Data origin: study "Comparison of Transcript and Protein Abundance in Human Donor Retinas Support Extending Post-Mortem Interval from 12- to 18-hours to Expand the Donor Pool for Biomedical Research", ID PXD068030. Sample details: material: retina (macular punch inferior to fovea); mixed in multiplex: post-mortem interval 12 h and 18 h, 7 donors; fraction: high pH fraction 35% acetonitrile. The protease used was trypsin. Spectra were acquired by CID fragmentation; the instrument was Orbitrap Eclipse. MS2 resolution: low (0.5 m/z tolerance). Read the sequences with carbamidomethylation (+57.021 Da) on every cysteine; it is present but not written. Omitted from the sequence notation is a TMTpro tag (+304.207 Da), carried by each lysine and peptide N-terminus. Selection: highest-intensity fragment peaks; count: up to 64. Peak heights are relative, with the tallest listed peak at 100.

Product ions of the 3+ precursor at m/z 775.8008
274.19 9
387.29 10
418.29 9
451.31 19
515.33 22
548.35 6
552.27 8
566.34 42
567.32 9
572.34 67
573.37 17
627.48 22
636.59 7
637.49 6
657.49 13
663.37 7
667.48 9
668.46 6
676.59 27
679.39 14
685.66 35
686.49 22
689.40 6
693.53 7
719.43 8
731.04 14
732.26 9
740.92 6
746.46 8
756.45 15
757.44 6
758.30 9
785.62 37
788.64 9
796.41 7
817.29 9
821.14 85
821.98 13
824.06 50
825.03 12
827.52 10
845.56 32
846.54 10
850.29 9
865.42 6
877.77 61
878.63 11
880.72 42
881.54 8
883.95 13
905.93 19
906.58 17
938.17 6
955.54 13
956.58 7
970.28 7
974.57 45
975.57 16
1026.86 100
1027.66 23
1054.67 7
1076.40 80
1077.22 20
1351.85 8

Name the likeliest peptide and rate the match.
ISLAGVEPSLVQAALGQLVR
Conf.: 0.99
Alternative assignments: none in contention

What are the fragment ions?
[(274.19, "y2"), (387.29, "y3"), (418.29, "b1"), (515.33, "y4"), (572.34, "y5"), (573.37, "y5 iso1"), (627.48, "b10-H2O(2+)"), (636.59, "b10(2+)"), (667.48, "y13-H2O(2+) or y6-H2O"), (676.59, "y13(2+)"), (685.66, "b11(2+) or y6"), (689.40, "b4"), (746.46, "b5"), (756.45, "y7"), (757.44, "y7 iso1"), (785.62, "b13(2+)"), (821.14, "b14(2+)"), (827.52, "y8"), (845.56, "b6"), (846.54, "b6 iso1"), (877.77, "b15(2+)"), (905.93, "b16(2+)"), (955.54, "y9"), (970.28, "b17(2+)"), (974.57, "b7"), (975.57, "b7 iso1"), (1026.86, "b18(2+)"), (1054.67, "y10"), (1076.40, "b19(2+)"), (1351.85, "y13")]

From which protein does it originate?
Papilin (PAPLN, O95428), residues 909 to 928.

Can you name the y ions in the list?
y2, y3, y4, y5, y7, y8, y9, y10 and y13.

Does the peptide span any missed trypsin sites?
None present.